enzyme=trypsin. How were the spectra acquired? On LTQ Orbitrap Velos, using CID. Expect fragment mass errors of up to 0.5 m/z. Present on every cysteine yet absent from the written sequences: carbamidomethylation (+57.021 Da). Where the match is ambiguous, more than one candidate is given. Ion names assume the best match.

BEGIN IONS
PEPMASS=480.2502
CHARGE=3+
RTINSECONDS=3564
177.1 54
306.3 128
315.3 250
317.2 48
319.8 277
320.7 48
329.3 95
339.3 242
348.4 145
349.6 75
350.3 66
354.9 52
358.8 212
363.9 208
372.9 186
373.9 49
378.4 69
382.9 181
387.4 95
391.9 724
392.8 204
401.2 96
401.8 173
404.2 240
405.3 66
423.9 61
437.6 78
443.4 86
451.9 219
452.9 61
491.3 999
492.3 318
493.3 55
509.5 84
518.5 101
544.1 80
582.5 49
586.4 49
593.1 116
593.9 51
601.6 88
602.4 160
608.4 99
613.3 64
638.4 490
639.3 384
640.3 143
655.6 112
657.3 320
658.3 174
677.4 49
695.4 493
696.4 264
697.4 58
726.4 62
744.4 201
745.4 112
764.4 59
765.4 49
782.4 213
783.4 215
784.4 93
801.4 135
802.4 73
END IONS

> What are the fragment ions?
317.2 y3; 404.2 y4; 491.3 y5; 638.4 y6; 319.8 y6^2; 695.4 y7; 348.4 y7^2; 782.4 y8; 391.9 y8^2; 657.3 b6; 329.3 b6^2; 744.4 b7; 372.9 b7^2; 801.4 b8; 401.2 b8^2; 518.5 b10^2; 677.4 y7-H2O; 764.4 y8-H2O; 726.4 b7-H2O; 363.9 b7-H2O^2; 783.4 b8-H2O; 509.5 b10-H2O^2; 405.3 y4 13C; 492.3 y5 13C; 658.3 b6 13C; 696.4 y7 13C; 745.4 b7 13C; 784.4 b8-H2O 13C; 802.4 b8 13C

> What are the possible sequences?
AFHTSLSGFSSVAK
ID confidence: very high